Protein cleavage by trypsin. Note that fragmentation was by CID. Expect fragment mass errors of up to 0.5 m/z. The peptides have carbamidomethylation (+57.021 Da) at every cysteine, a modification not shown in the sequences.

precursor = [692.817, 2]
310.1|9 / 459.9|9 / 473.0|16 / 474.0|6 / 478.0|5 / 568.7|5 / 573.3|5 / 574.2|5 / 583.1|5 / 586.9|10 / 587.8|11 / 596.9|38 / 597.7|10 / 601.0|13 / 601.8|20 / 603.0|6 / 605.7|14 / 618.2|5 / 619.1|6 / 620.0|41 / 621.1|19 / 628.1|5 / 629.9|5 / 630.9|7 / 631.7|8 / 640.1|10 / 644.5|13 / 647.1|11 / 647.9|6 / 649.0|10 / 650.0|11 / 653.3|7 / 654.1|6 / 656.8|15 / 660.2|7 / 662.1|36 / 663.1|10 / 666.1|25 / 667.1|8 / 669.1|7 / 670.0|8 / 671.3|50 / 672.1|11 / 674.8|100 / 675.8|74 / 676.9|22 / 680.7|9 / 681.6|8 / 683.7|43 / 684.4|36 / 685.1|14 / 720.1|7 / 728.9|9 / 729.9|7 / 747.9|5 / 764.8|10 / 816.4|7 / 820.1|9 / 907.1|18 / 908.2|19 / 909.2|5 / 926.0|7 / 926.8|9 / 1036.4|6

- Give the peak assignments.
  310.1: y2
459.9: b5-H2O
473.0: y3
474.0: y3 isotope
478.0: b5
605.7: y10^2+
620.0: y4
621.1: y4 isotope
666.1: b7
667.1: b7 isotope
683.7: p-H2O^2+
820.1: y6
907.1: y7
1036.4: y8

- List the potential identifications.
  1. SSSSESTVFYYK (confidence 0.99)

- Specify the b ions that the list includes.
  b5 and b7.

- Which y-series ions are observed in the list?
  y2, y3, y4, y6, y7, y8 and y10.

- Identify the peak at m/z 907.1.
  m/z 907.1 corresponds to y7, i.e. the last 7 residues (STVFYYK), charge 1+.